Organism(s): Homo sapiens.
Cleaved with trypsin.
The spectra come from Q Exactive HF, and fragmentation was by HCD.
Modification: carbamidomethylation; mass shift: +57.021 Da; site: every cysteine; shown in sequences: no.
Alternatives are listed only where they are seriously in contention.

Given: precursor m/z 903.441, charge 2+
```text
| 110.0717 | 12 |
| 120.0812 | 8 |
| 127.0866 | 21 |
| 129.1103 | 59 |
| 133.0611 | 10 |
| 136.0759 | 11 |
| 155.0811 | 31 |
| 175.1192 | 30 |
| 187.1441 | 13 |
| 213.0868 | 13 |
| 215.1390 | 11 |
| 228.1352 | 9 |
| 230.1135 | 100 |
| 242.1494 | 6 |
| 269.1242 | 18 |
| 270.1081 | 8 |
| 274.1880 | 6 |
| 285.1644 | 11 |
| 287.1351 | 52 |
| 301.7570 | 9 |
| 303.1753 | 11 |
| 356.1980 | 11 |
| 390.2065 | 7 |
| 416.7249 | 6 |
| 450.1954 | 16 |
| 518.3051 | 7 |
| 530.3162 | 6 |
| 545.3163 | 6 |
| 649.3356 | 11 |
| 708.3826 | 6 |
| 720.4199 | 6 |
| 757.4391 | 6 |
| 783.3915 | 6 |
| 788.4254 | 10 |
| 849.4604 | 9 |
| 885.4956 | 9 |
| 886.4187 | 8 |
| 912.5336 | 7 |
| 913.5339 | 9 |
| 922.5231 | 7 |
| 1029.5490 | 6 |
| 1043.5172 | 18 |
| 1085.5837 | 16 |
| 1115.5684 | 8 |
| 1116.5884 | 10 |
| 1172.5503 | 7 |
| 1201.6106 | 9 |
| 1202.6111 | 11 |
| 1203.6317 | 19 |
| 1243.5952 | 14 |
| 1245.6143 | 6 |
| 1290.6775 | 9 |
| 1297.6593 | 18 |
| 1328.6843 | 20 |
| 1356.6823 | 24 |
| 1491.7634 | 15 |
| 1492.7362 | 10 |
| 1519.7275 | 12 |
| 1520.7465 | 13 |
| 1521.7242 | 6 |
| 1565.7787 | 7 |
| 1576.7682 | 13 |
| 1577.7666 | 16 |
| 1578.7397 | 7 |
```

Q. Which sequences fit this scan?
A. TFLRPSPEDEAIYGPN
Est. probability: 0.99

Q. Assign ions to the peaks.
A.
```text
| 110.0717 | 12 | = unknown
| 120.0812 | 8 | = imm F
| 127.0866 | 21 | = unknown
| 129.1103 | 59 | = unknown
| 133.0611 | 10 | = y1
| 136.0759 | 11 | = imm Y
| 155.0811 | 31 | = unknown
| 175.1192 | 30 | = unknown
| 187.1441 | 13 | = unknown
| 213.0868 | 13 | = y2-NH3
| 215.1390 | 11 | = unknown
| 228.1352 | 9 | = unknown
| 230.1135 | 100 | = y2
| 242.1494 | 6 | = unknown
| 269.1242 | 18 | = y3-H2O
| 270.1081 | 8 | = y3-NH3
| 274.1880 | 6 | = unknown
| 285.1644 | 11 | = unknown
| 287.1351 | 52 | = y3
| 301.7570 | 9 | = unknown
| 303.1753 | 11 | = unknown
| 356.1980 | 11 | = unknown
| 390.2065 | 7 | = unknown
| 416.7249 | 6 | = unknown
| 450.1954 | 16 | = y4
| 518.3051 | 7 | = b4
| 530.3162 | 6 | = unknown
| 545.3163 | 6 | = unknown
| 649.3356 | 11 | = unknown
| 708.3826 | 6 | = unknown
| 720.4199 | 6 | = unknown
| 757.4391 | 6 | = unknown
| 783.3915 | 6 | = unknown
| 788.4254 | 10 | = unknown
| 849.4604 | 9 | = unknown
| 885.4956 | 9 | = unknown
| 886.4187 | 8 | = unknown
| 912.5336 | 7 | = unknown
| 913.5339 | 9 | = unknown
| 922.5231 | 7 | = unknown
| 1029.5490 | 6 | = unknown
| 1043.5172 | 18 | = b9
| 1085.5837 | 16 | = unknown
| 1115.5684 | 8 | = unknown
| 1116.5884 | 10 | = unknown
| 1172.5503 | 7 | = b10
| 1201.6106 | 9 | = unknown
| 1202.6111 | 11 | = unknown
| 1203.6317 | 19 | = unknown
| 1243.5952 | 14 | = b11
| 1245.6143 | 6 | = unknown
| 1290.6775 | 9 | = unknown
| 1297.6593 | 18 | = unknown
| 1328.6843 | 20 | = a12
| 1356.6823 | 24 | = b12
| 1491.7634 | 15 | = unknown
| 1492.7362 | 10 | = unknown
| 1519.7275 | 12 | = b13
| 1520.7465 | 13 | = unknown
| 1521.7242 | 6 | = unknown
| 1565.7787 | 7 | = unknown
| 1576.7682 | 13 | = b14
| 1577.7666 | 16 | = b14 isotope
| 1578.7397 | 7 | = unknown
```

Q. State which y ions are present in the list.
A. y1, y2, y3 and y4.

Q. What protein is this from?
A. Tight junction protein 2 (TJP2, Q9UDY2), residues 494 to 509.

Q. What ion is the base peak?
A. The signal at m/z 230.1135 corresponds to y2, namely the last 2 residues (PN), charge 1+.

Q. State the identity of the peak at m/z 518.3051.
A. For m/z 518.3051, the assignment is b4: the first 4 residues (TFLR), charge 1+.